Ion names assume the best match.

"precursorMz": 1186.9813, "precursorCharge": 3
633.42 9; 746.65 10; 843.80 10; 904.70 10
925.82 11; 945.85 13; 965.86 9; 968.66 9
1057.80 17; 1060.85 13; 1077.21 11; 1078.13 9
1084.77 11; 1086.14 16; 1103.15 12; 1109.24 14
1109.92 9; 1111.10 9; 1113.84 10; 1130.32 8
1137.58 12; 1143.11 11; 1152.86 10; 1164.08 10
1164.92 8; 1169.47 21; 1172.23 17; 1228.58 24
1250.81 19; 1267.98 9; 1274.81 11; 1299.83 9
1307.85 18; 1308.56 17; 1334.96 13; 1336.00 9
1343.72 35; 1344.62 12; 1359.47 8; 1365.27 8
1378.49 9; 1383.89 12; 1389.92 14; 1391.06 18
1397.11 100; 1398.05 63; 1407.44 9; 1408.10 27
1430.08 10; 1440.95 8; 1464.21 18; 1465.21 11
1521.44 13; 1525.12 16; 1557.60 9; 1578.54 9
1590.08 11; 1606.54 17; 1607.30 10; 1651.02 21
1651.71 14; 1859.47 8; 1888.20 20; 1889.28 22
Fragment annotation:
633.42,b6
746.65,b7
945.85,b9
1057.80,y9
1060.85,b10
1152.86,y10-H2O
1274.81,b12
1307.85,y23++
1308.56,b24++
1343.72,y24++
1389.92,b13
1397.11,y12
1398.05,y12 13C
1407.44,y25++
1464.21,y26++
1525.12,y13
1606.54,y29++
1888.20,b18
1889.28,b18 13C
Interpretation: AYIGDILKADTIDQALADFKPEIIINQITDLK
Chance of being right: 0.90
Modified residues: none
Elemental formula: C162H264N38O51
Theoretical neutral mass: 3557.9233 Da
Precursor error: -0.3 ppm
Matched intensity: 45%
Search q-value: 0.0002
Protein match: NAD dependent epimerase/dehydratase family protein (NWMN_2341, A0A0H3KIN8)
Species: Staphylococcus aureus
Residues whose order the peaks leave open: A1-I3, G4-I6, T11-I12, Q14-D18, P21-I23, I25-K32

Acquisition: Origin (species): Staphylococcus aureus subsp. aureus str. Newman. Sample conditions: strain: Newman; material: cells; medium: chemically defined medium without methionine; treatment: methionine addition after methionine deprivation; dose: 10 mM methionine; time: 60 min after methionine addition; method: Orbitrap Elite, label-free. The protease used was trypsin. Dissociation method: CID. The fragment scans are low resolution (about ±0.5 m/z).